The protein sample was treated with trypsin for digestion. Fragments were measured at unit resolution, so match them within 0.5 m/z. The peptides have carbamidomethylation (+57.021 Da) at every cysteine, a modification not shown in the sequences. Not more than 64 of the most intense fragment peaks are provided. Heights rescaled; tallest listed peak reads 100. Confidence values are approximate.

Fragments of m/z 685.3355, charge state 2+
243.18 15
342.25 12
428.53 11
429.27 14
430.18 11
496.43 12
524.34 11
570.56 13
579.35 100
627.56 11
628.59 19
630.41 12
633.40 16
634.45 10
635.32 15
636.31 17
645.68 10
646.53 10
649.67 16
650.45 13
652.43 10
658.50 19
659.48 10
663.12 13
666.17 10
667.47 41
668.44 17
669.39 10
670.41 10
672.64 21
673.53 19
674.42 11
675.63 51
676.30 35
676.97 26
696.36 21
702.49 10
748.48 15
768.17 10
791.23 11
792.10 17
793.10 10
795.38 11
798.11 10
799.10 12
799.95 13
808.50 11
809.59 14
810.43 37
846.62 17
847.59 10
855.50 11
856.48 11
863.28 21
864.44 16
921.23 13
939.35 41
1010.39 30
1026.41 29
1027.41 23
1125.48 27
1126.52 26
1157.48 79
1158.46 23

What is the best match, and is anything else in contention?
IVFAENGDETFK
P(correct): 99%
Could also be: none found

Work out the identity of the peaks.
b3-H2O (342.25), y4 (524.34), y10++ (579.35), p-H2O++ (676.30), y6 (696.36), y7 (810.43), y8 (939.35), y9 (1010.39), y10 (1157.48), y10 13C (1158.46)

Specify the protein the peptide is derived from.
Transglutaminase-like domain-containing protein (A0A8W8ILL9), residues 283 to 294 (shared; other genes: 1).

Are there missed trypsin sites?
No, none.

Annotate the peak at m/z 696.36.
mz=696.36; ion=y6; description=the last 6 residues (GDETFK), charge 1+